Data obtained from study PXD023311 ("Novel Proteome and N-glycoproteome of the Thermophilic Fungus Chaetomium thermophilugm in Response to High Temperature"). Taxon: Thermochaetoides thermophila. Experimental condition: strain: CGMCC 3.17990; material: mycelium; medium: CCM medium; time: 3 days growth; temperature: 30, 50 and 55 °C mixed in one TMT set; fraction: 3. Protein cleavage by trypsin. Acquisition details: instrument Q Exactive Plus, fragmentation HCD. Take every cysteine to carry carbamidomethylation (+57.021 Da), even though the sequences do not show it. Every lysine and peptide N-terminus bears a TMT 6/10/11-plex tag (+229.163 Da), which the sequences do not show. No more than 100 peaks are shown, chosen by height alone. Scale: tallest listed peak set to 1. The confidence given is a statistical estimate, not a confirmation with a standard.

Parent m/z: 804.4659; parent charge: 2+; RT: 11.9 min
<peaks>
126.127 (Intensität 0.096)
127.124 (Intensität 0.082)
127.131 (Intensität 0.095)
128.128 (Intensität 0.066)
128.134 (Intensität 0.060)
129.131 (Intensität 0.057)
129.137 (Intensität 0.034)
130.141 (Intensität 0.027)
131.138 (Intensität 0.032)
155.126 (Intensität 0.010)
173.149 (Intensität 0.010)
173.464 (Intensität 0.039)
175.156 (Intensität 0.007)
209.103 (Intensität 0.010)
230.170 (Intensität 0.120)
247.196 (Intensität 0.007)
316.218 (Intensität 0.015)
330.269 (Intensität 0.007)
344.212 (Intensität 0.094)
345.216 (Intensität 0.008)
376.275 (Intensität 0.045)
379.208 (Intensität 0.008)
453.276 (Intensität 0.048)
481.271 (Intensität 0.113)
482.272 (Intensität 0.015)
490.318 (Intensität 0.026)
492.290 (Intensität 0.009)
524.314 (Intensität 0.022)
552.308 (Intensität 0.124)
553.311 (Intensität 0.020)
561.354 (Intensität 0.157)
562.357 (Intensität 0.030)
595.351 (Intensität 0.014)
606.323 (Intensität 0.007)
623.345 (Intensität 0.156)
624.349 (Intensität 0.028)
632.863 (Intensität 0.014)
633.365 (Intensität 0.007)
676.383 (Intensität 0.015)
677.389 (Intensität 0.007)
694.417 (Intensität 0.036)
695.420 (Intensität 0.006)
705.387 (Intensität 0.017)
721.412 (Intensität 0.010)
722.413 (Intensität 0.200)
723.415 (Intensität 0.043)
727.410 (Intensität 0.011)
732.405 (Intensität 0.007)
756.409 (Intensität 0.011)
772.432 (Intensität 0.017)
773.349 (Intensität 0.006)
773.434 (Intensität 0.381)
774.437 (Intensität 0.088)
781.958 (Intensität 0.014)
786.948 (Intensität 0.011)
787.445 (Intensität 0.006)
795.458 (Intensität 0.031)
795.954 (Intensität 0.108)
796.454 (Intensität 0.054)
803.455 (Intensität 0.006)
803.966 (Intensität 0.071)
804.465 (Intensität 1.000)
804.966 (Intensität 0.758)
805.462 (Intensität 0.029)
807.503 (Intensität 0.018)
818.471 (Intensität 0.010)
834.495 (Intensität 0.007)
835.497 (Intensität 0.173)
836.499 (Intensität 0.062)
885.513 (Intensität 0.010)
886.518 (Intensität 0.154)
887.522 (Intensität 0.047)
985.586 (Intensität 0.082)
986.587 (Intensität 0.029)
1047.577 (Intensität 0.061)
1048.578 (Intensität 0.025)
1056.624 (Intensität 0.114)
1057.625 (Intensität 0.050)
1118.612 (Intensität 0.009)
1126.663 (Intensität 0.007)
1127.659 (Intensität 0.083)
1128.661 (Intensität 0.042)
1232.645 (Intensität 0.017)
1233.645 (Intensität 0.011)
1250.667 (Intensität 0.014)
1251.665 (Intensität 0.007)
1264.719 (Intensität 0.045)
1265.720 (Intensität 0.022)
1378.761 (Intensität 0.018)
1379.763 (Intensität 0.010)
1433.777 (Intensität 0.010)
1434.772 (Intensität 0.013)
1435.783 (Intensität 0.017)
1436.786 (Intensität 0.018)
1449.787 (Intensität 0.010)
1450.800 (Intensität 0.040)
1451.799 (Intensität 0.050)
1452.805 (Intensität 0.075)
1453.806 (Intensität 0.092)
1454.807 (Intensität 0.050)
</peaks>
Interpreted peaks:
- 376.28: y1
- 490.32: y2
- 561.35: y3
- 676.38: y4
- 773.43: y5
- 886.52: y6
- 985.59: y7
- 1056.62: y8
- 1127.66: y9
- 1264.72: y10
- 632.86: y10²⁺
- 344.21: b1
- 481.27: b2
- 552.31: b3
- 623.35: b4
- 722.41: b5
- 835.50: b6
- 1047.58: b8
- 1118.61: b9
- 1232.65: b10
- 756.41: y5-NH3
- 606.32: b4-NH3
- 705.39: b5-NH3
- 818.47: b6-NH3
- 316.22: a1
- 453.28: a2
- 524.31: a3
- 595.35: a4
- 694.42: a5
- 807.50: a6
- 795.46: precursor-H2O²⁺
- 795.95: precursor-NH3²⁺
- 804.47: precursor²⁺
- 209.10: int. HA
- 379.21: int. HAAV
- 230.17: cleaved tag
- 126.13: reporter ion
- 127.12: reporter ion
- 127.13: reporter ion
- 128.13: reporter ion
- 128.13: reporter ion
- 129.13: reporter ion
- 129.14: reporter ion
- 130.14: reporter ion
- 131.14: reporter ion
- 345.22: b1+i
- 482.27: b2+i
- 553.31: b3+i
- 562.36: y3+i
- 624.35: b4+i
- 633.37: y10²⁺+i
- 677.39: y4+i
- 695.42: a5+i
- 723.42: b5+i
- 774.44: y5+i
- 796.45: precursor-NH3²⁺+i
- 804.97: precursor²⁺+i
- 805.46: precursor²⁺+2i
- 836.50: b6+i
- 887.52: y6+i
- 986.59: y7+i
- 1048.58: b8+i
- 1057.63: y8+i
- 1128.66: y9+i
- 1233.65: b10+i
- 1265.72: y10+i
Candidate: NHAAVLPDANK
How sure: near certain
Modified residues: only the fixed ones; Chemical formula: C65[13C]8H120N18[15N]2O20; Precursor mass error: -1.5 ppm; Share of listed intensity explained: 89%; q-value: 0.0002; Protein: methylmalonate-semialdehyde dehydrogenase (CoA acylating) (CTHT_0053600, G0SBH5); Protein positions: 341-351; Measured neutral mass: 1606.917 Da; Residues whose order the peaks leave open: none